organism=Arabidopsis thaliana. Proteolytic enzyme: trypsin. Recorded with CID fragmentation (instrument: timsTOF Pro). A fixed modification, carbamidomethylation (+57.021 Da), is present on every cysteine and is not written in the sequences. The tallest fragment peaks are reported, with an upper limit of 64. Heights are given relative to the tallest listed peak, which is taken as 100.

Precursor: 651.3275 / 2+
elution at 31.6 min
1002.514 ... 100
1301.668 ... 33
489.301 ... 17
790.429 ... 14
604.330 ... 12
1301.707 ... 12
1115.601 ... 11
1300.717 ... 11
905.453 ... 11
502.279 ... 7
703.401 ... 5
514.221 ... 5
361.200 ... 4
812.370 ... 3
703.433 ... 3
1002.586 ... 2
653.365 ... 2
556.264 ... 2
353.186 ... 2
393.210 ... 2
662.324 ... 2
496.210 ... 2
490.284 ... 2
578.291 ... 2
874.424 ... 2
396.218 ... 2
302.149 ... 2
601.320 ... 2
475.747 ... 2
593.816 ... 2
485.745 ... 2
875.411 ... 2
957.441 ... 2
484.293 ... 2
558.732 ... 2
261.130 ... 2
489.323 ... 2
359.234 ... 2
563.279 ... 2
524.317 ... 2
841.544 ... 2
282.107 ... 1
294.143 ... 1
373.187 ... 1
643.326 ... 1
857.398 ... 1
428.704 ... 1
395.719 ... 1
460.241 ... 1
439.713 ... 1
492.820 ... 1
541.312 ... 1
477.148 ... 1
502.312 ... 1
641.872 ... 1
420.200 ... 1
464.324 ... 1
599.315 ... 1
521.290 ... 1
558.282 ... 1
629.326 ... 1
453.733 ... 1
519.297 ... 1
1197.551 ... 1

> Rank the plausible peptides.
DALPDSVDWRK, very strong, 99%

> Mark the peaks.
489.301 -> y(3)+, 604.330 -> y(4)+, 703.401 -> y(5)+, 790.429 -> y(6)+, 395.719 -> y(6)++, 905.453 -> y(7)+, 1002.514 -> y(8)+, 1115.601 -> y(9)+, 593.816 -> y(10)++, 1301.668 -> parent+, 514.221 -> internal PDSVD